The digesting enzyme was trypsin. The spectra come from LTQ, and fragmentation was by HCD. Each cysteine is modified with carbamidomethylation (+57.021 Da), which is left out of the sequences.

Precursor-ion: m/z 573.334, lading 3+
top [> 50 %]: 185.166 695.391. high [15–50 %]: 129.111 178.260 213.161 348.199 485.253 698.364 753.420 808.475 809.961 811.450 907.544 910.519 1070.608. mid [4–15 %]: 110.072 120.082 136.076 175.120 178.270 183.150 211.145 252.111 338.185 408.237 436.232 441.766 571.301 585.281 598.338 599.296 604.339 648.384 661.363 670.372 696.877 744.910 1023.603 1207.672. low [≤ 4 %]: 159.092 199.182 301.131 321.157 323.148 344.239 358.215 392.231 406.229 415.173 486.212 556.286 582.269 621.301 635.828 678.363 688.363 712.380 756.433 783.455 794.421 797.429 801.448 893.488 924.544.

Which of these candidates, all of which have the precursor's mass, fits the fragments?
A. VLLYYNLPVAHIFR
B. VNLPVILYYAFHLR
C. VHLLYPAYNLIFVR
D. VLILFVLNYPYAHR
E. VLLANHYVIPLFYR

(E)
Ion types: b and y; matched: 5 for A, 4 for B, 3 for C, 5 for D and 21 for E.

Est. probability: 0.99
Peak labels: 110.072 [imm(H)]; 120.082 [imm(F)]; 136.076 [imm(Y)]; 175.120 [y1]; 183.150 [internal-IP-CO]; 185.166 [a2]; 211.145 [internal-IP]; 213.161 [b2]; 252.111 [internal-NH]; 301.131 [internal-HY]; 321.157 [y2-NH3]; 323.148 [internal-ANH]; 338.185 [y2]; 348.199 [y5^2]; 358.215 [internal-PLF]; 406.229 [b7^2]; 415.173 [internal-NHY]; 436.232 [internal-LANH]; 485.253 [y3]; 486.212 [internal-ANHY]; 598.338 [y4]; 604.339 [y9^2]; 648.384 [b6]; 661.363 [y10^2]; 678.363 [y5-NH3]; 688.363 [y11-NH3^2]; 695.391 [y5]; 696.877 [y11^2]; 744.910 [y12-NH3^2]; 753.420 [y12^2]; 783.455 [a7]; 794.421 [b7-NH3]; 801.448 [y13-NH3^2]; 808.475 [y6]; 809.961 [y13^2]; 811.450 [b7]; 893.488 [b8-NH3]; 907.544 [y7]; 910.519 [b8]; 1023.603 [b9]; 1070.608 [y8]; 1207.672 [y9]